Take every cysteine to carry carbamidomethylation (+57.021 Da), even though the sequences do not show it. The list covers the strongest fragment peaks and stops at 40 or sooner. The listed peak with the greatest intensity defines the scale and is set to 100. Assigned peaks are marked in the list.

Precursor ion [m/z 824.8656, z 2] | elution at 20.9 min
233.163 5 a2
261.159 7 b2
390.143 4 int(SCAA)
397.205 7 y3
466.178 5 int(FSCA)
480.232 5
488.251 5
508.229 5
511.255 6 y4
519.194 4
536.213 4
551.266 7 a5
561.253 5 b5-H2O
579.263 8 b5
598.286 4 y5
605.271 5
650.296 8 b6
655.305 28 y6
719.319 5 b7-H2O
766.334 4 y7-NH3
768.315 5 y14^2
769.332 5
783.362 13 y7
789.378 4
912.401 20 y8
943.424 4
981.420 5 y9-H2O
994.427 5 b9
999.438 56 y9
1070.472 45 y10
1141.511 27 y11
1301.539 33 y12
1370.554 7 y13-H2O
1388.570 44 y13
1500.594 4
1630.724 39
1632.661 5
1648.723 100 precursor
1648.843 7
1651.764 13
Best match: LFSCAASEQGSNYSK (prob. 99%)
PTMs: only the fixed ones | Mass error: -2.0 ppm | Share of listed intensity explained: 81% | Bonds covered: 12 of 14 | Observed mass: 1647.717 Da | Order not shown by the fragments: Y13-K15

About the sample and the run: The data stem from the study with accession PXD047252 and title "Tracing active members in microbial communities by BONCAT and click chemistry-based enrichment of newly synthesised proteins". Species listed for the study: Saccharomyces cerevisiae and Escherichia coli str. K-12 substr. W3110. Proteins were subjected to digestion with trypsin. The instrument used was Bruker Daltonics timsTOF series.